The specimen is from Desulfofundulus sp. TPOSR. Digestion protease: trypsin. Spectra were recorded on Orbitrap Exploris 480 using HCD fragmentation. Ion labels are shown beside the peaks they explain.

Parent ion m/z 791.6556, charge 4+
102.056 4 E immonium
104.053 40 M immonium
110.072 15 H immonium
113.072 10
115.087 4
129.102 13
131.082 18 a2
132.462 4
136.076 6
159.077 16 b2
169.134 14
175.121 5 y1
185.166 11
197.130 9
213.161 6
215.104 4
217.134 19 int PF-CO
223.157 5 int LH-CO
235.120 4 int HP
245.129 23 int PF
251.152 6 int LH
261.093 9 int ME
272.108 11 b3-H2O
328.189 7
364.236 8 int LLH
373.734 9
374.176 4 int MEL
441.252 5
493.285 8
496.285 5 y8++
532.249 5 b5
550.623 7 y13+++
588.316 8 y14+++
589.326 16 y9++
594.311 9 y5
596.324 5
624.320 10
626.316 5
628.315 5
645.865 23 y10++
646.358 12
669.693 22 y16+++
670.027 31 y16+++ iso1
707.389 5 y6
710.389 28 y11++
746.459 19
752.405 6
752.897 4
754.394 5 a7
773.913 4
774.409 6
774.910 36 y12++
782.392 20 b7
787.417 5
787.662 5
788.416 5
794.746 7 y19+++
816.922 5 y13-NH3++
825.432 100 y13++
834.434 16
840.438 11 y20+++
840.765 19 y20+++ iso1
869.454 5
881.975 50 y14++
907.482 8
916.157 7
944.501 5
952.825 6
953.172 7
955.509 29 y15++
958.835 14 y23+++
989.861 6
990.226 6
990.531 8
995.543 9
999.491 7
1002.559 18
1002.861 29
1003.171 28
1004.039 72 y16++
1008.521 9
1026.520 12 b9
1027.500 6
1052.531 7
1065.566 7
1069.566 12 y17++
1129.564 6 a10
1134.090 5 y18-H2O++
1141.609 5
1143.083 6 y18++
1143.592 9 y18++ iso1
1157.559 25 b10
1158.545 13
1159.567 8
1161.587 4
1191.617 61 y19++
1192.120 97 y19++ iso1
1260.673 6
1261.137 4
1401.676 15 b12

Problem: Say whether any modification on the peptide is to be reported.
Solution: No reportable modification.

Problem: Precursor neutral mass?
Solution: Multiplying (m/z − 1.00728) by 4 gives a neutral mass of 3162.593 Da.

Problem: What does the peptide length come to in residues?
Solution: Length: 26 residues.

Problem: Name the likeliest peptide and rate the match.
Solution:
1) GTMELLHPFMPFITEEIWQRLPHQGR [99%]

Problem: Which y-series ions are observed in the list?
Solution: y1, y5, y6, y8, y9, y10, y11, y12, y13, y14, y15, y16, y17, y18, y19, y20 and y23.